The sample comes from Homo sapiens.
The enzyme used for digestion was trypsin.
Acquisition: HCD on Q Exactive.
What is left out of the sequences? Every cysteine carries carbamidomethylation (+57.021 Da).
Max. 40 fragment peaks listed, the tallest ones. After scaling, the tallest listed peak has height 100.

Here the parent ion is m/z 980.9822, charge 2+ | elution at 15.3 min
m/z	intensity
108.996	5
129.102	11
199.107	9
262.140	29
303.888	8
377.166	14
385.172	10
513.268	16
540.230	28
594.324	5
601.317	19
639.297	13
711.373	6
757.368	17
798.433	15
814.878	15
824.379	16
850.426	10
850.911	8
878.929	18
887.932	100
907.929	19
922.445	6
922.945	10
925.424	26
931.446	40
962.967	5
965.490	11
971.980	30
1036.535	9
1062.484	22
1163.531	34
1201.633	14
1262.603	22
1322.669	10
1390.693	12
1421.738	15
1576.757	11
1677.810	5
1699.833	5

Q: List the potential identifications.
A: VSPTGEKVTHTGQVYDDK (99%)

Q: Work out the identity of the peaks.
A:
y1-H2O+	129.102
int(PT)	199.107
y2+	262.140
y3+	377.166
int(PTGE)	385.172
int(PTGEK)	513.268
y4+	540.230
y5+	639.297
b14++	711.373
b8+	798.433
y7+	824.379
y16-H2O++	878.929
y16++	887.932
b17++	907.929
y17-H2O++	922.445
y17-H2O++ 13C	922.945
y8+	925.424
y17++	931.446
parent-H2O++	971.980
b10+	1036.535
y9+	1062.484
y10+	1163.531
y11+	1262.603
b13+	1322.669
y12+	1390.693
b14+	1421.738
y14+	1576.757
y15+	1677.810
b16+	1699.833

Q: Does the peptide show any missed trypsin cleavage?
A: Number missed: 1, directly after K7.

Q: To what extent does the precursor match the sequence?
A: Expected m/z 980.9842; deviation -2.0 ppm.

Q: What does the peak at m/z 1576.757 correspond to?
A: The annotation at m/z 1576.757 is y14+, which stands for the last 14 residues (GEKVTHTGQVYDDK), charge 1+.

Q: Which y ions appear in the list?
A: y2, y3, y4, y5, y7, y8, y9, y10, y11, y12, y14, y15, y16 and y17.